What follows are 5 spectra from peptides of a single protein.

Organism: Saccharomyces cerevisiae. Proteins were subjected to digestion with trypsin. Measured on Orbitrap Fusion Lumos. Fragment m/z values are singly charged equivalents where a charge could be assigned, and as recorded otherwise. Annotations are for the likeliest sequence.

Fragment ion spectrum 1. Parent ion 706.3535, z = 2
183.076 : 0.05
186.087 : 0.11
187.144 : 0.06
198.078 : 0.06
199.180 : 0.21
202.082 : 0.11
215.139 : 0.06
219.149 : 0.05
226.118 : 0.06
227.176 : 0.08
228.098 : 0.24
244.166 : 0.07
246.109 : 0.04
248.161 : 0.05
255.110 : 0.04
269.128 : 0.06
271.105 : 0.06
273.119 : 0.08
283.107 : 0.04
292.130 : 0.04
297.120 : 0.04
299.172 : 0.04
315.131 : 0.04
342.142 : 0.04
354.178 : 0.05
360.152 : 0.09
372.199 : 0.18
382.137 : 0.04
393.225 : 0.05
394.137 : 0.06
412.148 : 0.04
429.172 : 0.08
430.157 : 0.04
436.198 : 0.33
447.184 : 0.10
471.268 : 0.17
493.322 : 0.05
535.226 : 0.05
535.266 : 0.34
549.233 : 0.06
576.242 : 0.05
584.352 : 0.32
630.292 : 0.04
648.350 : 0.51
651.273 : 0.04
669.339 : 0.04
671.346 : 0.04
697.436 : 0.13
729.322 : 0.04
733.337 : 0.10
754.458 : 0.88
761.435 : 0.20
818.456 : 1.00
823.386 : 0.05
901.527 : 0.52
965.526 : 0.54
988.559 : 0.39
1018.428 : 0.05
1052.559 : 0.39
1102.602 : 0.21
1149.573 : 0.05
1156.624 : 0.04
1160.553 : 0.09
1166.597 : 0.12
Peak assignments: y3 +NM[Oxidation]R 436.198, y4 +V 535.266, y5 +L 648.350, y6 +L 761.435, y7 +G 818.456, y8 +F 965.526, y9 +S 1052.559, y10 +N 1166.597, b3 +SSA 246.109, b4 +N 360.152, b5 +S 447.184, b7 +FG 651.273, y3-CH4SO 372.199, y4-CH4SO 471.268, y5-CH4SO 584.352, y6-CH4SO 697.436, y7-CH4SO 754.458, y8-CH4SO 901.527, y9-CH4SO 988.559, y10-CH4SO 1102.602, y10-NH3 1149.573, b3-H2O 228.098, b4-H2O 342.142, b5-H2O 429.172, b5-NH3 430.157, b6-H2O 576.242, internal AN 186.087, internal LL-CO 199.180, internal NS 202.082, internal LL 227.176, internal SAN-H2O 255.110, internal SAN 273.119, internal SFG 292.130
Sequences that fit:
#1 SSANSFGLLVNM[Oxidation]R | 99%

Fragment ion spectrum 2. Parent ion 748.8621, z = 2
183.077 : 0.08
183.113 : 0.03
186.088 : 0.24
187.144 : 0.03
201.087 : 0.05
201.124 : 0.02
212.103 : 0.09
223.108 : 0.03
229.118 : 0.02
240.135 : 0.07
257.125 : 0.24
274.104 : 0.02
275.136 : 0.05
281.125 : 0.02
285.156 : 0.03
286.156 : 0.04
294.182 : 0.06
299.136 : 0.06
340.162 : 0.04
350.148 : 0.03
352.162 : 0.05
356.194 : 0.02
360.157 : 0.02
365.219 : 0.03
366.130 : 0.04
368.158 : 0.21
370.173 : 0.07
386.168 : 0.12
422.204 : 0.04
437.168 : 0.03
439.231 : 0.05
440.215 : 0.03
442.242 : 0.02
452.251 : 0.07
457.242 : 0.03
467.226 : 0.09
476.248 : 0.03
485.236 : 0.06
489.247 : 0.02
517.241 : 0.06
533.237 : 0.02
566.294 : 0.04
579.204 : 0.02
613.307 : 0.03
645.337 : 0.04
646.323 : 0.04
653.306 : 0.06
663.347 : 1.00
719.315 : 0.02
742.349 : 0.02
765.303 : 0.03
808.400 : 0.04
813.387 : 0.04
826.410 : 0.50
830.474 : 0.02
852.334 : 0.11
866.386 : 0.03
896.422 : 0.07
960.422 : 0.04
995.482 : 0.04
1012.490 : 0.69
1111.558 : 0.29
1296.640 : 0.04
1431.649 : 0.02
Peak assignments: y2 +FK 294.182, y3 +A 365.219, y4 +S 452.251, y5 +N 566.294, y6 +P 663.347, y7 +Y 826.410, y8 +W 1012.490, y9 +V 1111.558, y11 +GQ 1296.640, b2 +EA 201.087, b4 +GQ 386.168, b5 +V 485.236, y6-H2O 645.337, y6-NH3 646.323, y7-H2O 808.400, b2-H2O 183.077, b4-H2O 368.158, b5-H2O 467.226, b6-H2O 653.306, a5 457.242, internal GQ 186.088, internal PN 212.103, internal AGQ 257.125, internal PNS-H2O 281.125, internal GQV 285.156, internal VW 286.156, internal PNS 299.136, internal WY 350.148, internal AGQV 356.194, internal PNSA 370.173, internal PNSAF 517.241
Sequences that fit:
#1 EAGQVWYPNSAFK | 99%

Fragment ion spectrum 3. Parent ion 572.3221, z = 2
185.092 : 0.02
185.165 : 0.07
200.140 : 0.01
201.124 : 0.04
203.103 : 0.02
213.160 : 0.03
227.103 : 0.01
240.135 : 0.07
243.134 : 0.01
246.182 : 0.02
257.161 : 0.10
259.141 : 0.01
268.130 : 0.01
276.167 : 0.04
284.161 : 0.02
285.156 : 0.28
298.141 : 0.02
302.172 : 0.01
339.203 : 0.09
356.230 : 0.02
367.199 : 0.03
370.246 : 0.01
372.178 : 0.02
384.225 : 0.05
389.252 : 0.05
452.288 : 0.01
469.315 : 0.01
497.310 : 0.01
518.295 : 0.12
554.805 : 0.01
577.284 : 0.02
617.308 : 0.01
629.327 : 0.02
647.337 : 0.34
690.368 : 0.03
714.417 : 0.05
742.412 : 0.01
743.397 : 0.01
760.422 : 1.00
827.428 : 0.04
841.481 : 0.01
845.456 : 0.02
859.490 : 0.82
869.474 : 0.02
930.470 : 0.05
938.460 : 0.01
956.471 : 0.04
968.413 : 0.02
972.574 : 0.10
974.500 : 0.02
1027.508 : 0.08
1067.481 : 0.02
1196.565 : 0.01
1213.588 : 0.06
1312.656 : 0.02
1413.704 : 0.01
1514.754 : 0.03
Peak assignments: y2 +TR 276.167, y3 +L 389.252, y4 +E 518.295, y5 +E 647.337, y6 +L 760.422, y7 +V 859.490, y8 +I 972.574, b3 +GNI 285.156, b4 +V 384.225, b5 +L 497.310, y2-NH3 259.141, y5-H2O 629.327, y6-H2O 742.412, y6-NH3 743.397, y7-H2O 841.481, b3-NH3 268.130, b4-NH3 367.199, a3 257.161, a4 356.230, a5 469.315, internal IV-CO 185.165, internal IV 213.160, internal LE 243.134, internal LEE 372.178
Sequences that fit:
#1 GNIVLEELTR | 99%

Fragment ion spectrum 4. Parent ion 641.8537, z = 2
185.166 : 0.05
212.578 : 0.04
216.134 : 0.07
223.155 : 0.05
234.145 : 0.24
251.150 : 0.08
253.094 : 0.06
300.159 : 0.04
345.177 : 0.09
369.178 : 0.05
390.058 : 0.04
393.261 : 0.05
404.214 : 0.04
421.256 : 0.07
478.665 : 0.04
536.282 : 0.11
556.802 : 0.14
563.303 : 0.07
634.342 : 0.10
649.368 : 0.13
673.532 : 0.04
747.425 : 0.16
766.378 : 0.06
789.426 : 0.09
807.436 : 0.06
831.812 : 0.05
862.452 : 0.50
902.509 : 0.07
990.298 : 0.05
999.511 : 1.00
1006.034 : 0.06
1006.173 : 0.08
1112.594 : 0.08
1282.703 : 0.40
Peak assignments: y2 +SK 234.145, y5 +SLE 563.303, y6 +A 634.342, y7 +L 747.425, y8 +D 862.452, y9 +H 999.511, y10 +I 1112.594, y10++ 556.802, b4 421.256, b5 +D 536.282, b6 +L 649.368, b8 +AS 807.436, y2-H2O 216.134, y3-H2O 345.177, b8-H2O 789.426, b9-H2O 902.509, a4 393.261, precursor 1282.703, internal IH-CO 223.155, internal IH 251.150, internal HD 253.094
Sequences that fit:
#1 AVIHDLASLESK | 99%

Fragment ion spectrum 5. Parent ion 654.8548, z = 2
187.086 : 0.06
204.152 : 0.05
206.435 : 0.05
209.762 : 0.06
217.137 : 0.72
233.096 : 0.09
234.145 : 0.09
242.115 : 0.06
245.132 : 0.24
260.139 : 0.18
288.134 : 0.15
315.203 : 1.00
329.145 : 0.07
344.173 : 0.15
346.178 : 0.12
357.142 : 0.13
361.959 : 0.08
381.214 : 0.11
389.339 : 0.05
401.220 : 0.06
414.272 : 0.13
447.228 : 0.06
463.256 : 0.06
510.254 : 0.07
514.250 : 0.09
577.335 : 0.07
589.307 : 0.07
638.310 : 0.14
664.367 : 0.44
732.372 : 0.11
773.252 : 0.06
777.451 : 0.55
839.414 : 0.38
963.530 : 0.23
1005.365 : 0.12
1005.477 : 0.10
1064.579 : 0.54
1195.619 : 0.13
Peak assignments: y3 +PAK 315.203, y4 +V 414.272, y5 +Y 577.335, y6 +S 664.367, y7 +L 777.451, y8 +W 963.530, y9 +T 1064.579, y10 +M 1195.619, b2 +IM 245.132, b3 +T 346.178, b6 +WLS 732.372, y10-H2O++ 589.307, b4-H2O 514.250, a2 217.137, internal MT 233.096, internal TW-CO 260.139, internal TW 288.134, internal TWL 401.220, internal LSYV 463.256
Sequences that fit:
#1 IMTWLSYVPAK | 99%

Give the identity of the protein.
Acetyl-CoA carboxylase, mitochondrial (HFA1, P32874).